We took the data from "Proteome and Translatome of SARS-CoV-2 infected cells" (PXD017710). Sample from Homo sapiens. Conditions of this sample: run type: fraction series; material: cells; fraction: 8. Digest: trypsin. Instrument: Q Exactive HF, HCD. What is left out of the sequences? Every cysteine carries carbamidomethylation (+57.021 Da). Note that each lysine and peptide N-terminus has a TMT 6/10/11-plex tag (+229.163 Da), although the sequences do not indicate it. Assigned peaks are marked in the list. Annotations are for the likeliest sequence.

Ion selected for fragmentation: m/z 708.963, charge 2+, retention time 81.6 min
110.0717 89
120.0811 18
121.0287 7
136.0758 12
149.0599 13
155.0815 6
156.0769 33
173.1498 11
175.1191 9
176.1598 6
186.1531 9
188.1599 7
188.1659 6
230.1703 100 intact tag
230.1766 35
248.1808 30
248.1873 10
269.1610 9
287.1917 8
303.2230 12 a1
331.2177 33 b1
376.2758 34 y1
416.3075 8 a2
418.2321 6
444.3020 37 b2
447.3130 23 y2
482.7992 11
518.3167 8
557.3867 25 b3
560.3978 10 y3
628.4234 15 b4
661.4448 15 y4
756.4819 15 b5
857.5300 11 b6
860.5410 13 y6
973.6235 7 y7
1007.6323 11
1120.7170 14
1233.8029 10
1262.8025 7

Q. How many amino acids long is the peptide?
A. It contains 9 residues.

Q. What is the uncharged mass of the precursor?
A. 1415.911 Da, calculated as (m/z − 1.00728) × 2.

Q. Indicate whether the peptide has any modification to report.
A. No, none to report.

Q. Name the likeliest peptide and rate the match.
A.
1. TLLAQTLAK (almost certain, 99%)

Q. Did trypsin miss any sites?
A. No, none.